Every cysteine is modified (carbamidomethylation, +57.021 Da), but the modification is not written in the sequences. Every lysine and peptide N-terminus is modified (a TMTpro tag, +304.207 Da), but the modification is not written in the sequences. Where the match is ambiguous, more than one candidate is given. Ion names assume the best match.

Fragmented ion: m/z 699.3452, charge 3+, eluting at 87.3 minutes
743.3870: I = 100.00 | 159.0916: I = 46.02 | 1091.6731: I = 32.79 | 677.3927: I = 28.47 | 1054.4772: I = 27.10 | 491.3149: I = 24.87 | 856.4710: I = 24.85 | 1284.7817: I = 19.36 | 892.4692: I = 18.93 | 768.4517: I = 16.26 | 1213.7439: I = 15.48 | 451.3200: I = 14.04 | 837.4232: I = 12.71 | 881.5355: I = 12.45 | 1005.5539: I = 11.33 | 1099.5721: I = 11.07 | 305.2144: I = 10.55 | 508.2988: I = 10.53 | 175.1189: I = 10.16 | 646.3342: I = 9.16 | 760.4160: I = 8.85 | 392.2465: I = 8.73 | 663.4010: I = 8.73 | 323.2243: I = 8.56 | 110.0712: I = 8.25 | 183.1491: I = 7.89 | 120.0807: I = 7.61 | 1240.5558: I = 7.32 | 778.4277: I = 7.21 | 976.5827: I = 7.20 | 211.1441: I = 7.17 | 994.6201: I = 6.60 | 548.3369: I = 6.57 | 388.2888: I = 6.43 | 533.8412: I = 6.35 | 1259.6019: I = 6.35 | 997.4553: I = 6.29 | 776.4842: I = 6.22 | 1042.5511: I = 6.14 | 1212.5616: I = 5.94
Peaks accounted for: 159.0916 is immonium W, 175.1189 is y1, 183.1491 is internal LP-CO, 211.1441 is internal LP, 305.2144 is intact tag, 392.2465 is b1, 491.3149 is b2, 646.3342 is y5, 677.3927 is b3, 743.3870 is y6, 837.4232 is b4, 856.4710 is y7, 997.4553 is b5, 1042.5511 is y8, 1054.4772 is b6, 1099.5721 is y9, 1212.5616 is a7, 1240.5558 is b7, 1259.6019 is y10
Rank 1: SVWCCGWLPCTPLR, secure, 99%
Modifications: only the fixed ones
Molecular formula: C87[13C]7H143N23[15N]2O23S3
Calculated mass: 2095.0126 Da
Mass error: +0.5 ppm
Backbone bonds with an ion: 10 of 13
Neutral mass: 2095.014 Da
Order taken from the database: C10-L13

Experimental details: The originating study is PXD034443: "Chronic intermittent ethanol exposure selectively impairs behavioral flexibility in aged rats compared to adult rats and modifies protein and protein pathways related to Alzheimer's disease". Species sampled: Rattus norvegicus. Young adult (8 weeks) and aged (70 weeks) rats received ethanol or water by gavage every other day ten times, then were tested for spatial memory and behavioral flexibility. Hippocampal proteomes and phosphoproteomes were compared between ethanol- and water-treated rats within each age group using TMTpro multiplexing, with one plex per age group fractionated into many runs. Conditions of this sample: material: hippocampus; time: aged (70 weeks old at start); tmt mix: ethanol gavage and water gavage rats; fraction: 18. Digested with trypsin. The instrument in this experiment was Q Exactive HF.